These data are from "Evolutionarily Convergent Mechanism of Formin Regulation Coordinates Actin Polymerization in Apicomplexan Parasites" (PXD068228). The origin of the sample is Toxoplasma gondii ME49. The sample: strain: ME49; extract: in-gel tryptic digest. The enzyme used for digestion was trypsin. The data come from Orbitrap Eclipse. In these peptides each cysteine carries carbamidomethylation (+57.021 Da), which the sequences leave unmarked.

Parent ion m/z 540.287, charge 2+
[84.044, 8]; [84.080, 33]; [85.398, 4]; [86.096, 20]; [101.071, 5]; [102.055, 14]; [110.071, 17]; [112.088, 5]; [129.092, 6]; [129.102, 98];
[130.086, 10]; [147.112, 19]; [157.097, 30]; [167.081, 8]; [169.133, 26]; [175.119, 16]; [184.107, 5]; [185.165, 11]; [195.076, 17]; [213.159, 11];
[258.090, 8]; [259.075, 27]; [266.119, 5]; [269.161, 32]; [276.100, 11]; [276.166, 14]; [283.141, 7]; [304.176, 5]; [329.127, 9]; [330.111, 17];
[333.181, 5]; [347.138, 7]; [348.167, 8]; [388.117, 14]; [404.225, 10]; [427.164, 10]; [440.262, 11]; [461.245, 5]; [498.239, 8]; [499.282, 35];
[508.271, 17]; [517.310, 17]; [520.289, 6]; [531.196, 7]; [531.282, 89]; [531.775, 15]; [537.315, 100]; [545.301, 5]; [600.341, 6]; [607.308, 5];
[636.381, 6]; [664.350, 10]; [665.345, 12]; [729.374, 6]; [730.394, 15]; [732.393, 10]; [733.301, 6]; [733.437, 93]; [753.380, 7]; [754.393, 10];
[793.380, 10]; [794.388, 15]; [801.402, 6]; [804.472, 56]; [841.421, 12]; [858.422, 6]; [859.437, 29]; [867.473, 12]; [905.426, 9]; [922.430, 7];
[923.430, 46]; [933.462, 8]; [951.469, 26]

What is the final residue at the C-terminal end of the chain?
Arginine, R.

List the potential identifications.
QM(+15.99)APVPPAPR - confident, 99%

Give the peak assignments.
175.119 [y1 +R]; 440.262 [y4 +PAP]; 537.315 [y5 +P]; 269.161 [y5++]; 636.381 [y6 +V]; 733.437 [y7 +P]; 804.472 [y8 +A]; 276.100 [b2 +QM(+15.99)]; 347.138 [b3 +A]; 520.289 [y5-NH3]; 258.090 [b2-H2O]; 259.075 [b2-NH3]; 283.141 [b3-CH4SO]; 329.127 [b3-H2O]; 330.111 [b3-NH3]; 427.164 [b4-NH3]; 101.071 [a1]; 531.282 [prec-H2O++]; 531.775 [prec-NH3++]; 84.044 [imm. Q-NH3]; 112.088 [imm. R-NH3]
Probable co-eluting peptide: GVEEM(+15.99)LQTR/2 at m/z 539.76, with 157.097 [b2]; 276.166 [y2]; 404.225 [y3]; 517.310 [y4]; 664.350 [y5]; 922.430 [y7]